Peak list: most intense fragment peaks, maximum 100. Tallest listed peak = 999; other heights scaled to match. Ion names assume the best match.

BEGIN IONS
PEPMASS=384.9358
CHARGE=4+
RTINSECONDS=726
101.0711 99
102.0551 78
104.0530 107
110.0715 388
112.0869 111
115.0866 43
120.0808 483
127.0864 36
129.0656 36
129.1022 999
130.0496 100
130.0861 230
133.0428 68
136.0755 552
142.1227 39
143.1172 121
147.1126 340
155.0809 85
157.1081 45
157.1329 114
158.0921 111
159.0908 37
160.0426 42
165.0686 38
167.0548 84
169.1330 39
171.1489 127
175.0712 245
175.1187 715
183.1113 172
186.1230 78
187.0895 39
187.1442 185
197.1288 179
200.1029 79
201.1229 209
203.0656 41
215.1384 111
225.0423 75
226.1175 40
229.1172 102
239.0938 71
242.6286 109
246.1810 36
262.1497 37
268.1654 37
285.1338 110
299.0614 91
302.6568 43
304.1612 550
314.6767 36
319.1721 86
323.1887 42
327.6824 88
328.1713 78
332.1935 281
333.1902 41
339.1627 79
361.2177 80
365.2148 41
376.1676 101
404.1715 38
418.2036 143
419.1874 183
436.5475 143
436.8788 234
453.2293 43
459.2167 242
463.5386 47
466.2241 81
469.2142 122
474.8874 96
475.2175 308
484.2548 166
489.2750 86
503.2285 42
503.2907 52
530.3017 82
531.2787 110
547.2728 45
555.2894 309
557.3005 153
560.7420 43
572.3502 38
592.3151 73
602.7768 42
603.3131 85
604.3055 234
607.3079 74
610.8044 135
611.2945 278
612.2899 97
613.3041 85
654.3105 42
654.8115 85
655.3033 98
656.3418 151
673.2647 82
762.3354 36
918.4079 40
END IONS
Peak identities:
imm(E) 102.0551
imm(R-NH3) 112.0869
imm(F) 120.0808
imm(C(cam)) 133.0428
y(1)-H2O 157.1081
y(1)-NH3 158.0921
y(1) 175.1187
a(2) 201.1229
b(2) 229.1172
y(5)^2+ 302.6568
y(2) 304.1612
FGK internal 333.1902
SC[Carbamidomethyl]R internal 404.1715
y(3) 419.1874
y(11)^3+ 436.8788
y(8)^2+ 453.2293
y(12)^3+ 475.2175
y(9)^2+ 531.2787
y(10)-NH3^2+ 602.7768
y(5) 604.3055
y(10)^2+ 611.2945
y(11)^2+ 654.8115
Proposed peptide: LDSC[Carbamidomethyl]RPGFGKN[Deamidated]ER
Confidence: 0.99
PTMs: carbamidomethylation on C4 and deamidation on N11
Molecular formula: C63H101N21O22S
Theoretical neutral mass: 1535.7151 Da
Precursor mass error: -0.6 ppm
Species: Homo sapiens
Precursor neutral mass: 1535.714 Da

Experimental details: This sample is of Homo sapiens origin. Experimental condition: material: ejaculated spermatozoa. The digesting enzyme was trypsin. The method of fragmentation was HCD.